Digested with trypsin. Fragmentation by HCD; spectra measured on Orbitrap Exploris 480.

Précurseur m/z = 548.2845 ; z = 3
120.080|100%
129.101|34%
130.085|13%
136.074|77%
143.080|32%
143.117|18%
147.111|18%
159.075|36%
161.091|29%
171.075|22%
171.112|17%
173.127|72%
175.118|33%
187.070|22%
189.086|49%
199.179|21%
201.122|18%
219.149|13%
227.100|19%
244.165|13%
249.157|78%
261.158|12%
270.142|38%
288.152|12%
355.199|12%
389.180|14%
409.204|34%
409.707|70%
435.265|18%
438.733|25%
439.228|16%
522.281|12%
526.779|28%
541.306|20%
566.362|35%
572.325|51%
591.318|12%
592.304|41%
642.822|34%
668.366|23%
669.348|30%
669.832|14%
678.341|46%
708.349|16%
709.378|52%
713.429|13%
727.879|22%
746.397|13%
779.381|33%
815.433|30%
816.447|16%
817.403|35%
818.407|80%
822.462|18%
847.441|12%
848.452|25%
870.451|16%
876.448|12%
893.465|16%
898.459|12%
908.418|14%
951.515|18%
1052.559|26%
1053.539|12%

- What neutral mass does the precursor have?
  The calculation (m/z − 1.00728) × 3 returns 1641.832 Da.

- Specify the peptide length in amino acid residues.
  It has 14 residues.

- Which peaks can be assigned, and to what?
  {"175.118": "y1+ +R", "435.265": "y3+ +FL", "572.325": "y4+ +H", "709.378": "y5+ +H", "355.199": "y5++", "822.462": "y6+ +I", "951.515": "y7+ +E", "1052.559": "y8+ +T", "526.779": "y8++", "592.304": "y9++ +M", "642.822": "y10++ +T", "678.341": "y11++ +A", "727.879": "y12++ +V", "189.086": "b2+ +ST", "288.152": "b3+ +V", "669.348": "y11-H2O++", "669.832": "y11-NH3++", "171.075": "b2-H2O+", "270.142": "b3-H2O+", "161.091": "a2+", "120.080": "imm. F"}

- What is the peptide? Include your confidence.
  STVATMTEIHHFLR - 0.99